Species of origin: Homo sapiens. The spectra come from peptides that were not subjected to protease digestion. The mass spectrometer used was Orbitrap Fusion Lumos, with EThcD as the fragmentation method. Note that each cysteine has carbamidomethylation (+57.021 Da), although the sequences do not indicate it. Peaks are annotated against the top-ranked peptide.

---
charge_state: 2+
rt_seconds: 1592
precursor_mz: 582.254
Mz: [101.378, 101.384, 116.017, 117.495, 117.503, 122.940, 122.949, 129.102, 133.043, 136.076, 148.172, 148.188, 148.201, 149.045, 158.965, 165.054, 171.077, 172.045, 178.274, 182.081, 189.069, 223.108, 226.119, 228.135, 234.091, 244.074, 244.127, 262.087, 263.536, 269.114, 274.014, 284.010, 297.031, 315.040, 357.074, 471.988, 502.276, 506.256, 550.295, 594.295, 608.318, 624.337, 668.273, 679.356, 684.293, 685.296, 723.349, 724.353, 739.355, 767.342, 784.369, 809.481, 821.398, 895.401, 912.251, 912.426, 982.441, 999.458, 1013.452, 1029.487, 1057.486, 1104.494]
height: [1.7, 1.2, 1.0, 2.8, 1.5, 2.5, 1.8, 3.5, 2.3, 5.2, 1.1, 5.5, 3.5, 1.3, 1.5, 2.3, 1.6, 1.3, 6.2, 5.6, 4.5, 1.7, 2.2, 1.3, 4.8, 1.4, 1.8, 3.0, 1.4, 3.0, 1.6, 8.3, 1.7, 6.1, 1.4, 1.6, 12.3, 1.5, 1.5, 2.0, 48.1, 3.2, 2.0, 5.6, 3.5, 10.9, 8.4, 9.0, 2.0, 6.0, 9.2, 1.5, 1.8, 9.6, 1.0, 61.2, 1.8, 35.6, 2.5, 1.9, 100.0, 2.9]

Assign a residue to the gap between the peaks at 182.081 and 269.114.
Difference 87.033, in line with serine (S) (residue mass 87.032).

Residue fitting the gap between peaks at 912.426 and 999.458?
The residue mass of serine (S) is 87.032, which matches the gap of 87.032.

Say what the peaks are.
c(7) (912.426) | z(5) (608.318) | c(8) (999.458) | c(5) (685.296) | b(7) (895.401) | c(6) (784.369) | z(6)+H (724.353) | z(6) (723.349) | b(6) (767.342) | y(1) (182.081) | imm Y (136.076) | a(2) (234.091) | c(5)-H (684.293) | y(5) (624.337) | y(2) (269.114) | b(2) (262.087) | a(1) (133.043) | b(5) (668.273) | b(8) (982.441) | b(2)-H2O (244.074) | internal VQ (228.135)

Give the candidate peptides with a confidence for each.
{"CTYDKVQSY": 0.99}

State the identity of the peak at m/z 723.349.
Peak m/z 723.349 -> z(6): the last 6 residues (DKVQSY), charge 1+.

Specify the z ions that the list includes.
z5 and z6.

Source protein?
Kelch-like protein 23 (KLHL23, Q8NBE8), residues 431 to 439.

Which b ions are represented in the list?
b2, b5, b6, b7 and b8.